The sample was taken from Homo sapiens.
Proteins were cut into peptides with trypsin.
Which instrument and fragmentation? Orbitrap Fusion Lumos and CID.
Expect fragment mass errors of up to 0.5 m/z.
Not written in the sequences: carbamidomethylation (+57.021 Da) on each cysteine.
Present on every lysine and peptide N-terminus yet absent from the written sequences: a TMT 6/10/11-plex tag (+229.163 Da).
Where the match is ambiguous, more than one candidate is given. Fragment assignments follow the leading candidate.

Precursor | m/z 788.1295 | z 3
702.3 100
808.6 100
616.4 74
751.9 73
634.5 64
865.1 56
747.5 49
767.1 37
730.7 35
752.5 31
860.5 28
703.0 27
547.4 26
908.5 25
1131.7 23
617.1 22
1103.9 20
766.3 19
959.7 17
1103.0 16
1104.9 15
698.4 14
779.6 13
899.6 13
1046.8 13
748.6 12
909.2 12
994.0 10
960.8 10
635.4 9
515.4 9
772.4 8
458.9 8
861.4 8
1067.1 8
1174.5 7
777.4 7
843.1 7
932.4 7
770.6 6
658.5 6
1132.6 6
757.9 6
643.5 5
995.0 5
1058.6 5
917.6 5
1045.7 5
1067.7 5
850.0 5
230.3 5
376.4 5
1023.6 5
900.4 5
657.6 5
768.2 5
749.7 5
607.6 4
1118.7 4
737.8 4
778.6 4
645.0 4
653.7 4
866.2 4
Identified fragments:
376.4	y1
458.9	b4++
515.4	b5++
547.4	y3
616.4	b7++ or y4-H2O
634.5	y4
635.4	y4 isotope
702.3	b9++
747.5	y5
748.6	y5 isotope
751.9	b10++
770.6	b3-NH3
779.6	y13-H2O++
808.6	b11++
860.5	y6
861.4	y6 isotope
865.1	b12++
899.6	b4-NH3 or b13-H2O++
908.5	b13++
959.7	y7
960.8	y7 isotope
994.0	b15++
1023.6	y15++
1131.7	y9
1132.6	y9 isotope
First choice: SLKEISDGDVIISGNK
Confidence in the match: 99%
Elemental formula: C95[13C]12H183N22[15N]3O33
Calculated monoisotopic mass: 2361.3724 Da
Error: -2.4 ppm
Bonds covered: 10 of 15
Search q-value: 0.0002
Protein: Epidermal growth factor receptor (EGFR, P00533)
Location: 452-467
Organism: Homo sapiens
Measured neutral mass: 2361.367 Da
Order taken from the database: L2-E4, S6-D7, G8-D9, G14-N15